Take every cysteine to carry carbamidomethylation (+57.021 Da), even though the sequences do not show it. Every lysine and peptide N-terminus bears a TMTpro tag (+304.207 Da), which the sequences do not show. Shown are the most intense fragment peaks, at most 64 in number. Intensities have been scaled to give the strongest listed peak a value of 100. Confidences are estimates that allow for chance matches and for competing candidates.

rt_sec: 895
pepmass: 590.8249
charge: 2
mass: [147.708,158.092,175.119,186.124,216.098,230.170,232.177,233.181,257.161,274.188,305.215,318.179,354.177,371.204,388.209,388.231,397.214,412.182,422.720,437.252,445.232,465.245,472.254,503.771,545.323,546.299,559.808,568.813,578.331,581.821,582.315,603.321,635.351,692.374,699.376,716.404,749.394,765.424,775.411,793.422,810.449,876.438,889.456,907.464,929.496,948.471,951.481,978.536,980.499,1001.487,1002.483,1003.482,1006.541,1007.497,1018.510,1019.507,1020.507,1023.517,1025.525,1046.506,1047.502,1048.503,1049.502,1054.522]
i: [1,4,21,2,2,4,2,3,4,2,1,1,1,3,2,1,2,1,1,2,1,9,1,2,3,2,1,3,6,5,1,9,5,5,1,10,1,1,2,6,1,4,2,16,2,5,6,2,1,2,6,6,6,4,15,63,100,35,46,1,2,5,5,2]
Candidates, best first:
1. CIGGTNVR: almost certain, 99%
Monoisotopic mass: 1179.6355 Da
Precursor mass error: -0.2 ppm
Precursor neutral mass: 1179.635 Da
Stretches of unproven order: none
Fragment ions: 175.119 is y1, 907.464 is b6, 716.404 is y7, 465.245 is b1, 603.321 is y6, 578.331 is b2, 793.422 is b5, 1006.541 is b7, 692.374 is b4, 581.821 is prec-H2O++, 635.351 is b3, 257.161 is y2-NH3, 158.092 is y1-NH3, 371.204 is y3-NH3, 437.252 is a1, 978.536 is a7, 889.456 is b6-H2O, 274.188 is y2, 546.299 is y5, 775.411 is b5-H2O, 216.098 is internal-GGT, 305.215 is cleaved tag, 582.315 is prec-NH3++, 388.231 is y3, 765.424 is a5, 699.376 is y7-NH3, 472.254 is y4-NH3

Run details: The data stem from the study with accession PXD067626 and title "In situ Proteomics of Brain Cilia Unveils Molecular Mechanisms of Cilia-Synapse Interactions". The sample derives from Mus musculus. Proximity biotinylation with an Arl13b-TurboID knock-in mouse was used to map the proteome of primary cilia in brain and compare it with kidney cilia. Streptavidin-enriched biotinylated proteins from TurboID and control tissues were quantified by multiplexed TMTpro proteomics after high-pH fractionation. Conditions of this sample: extract: streptavidin-enriched biotinylated proteins; fraction: fraction 7. The digesting enzyme was trypsin. The method of fragmentation was HCD.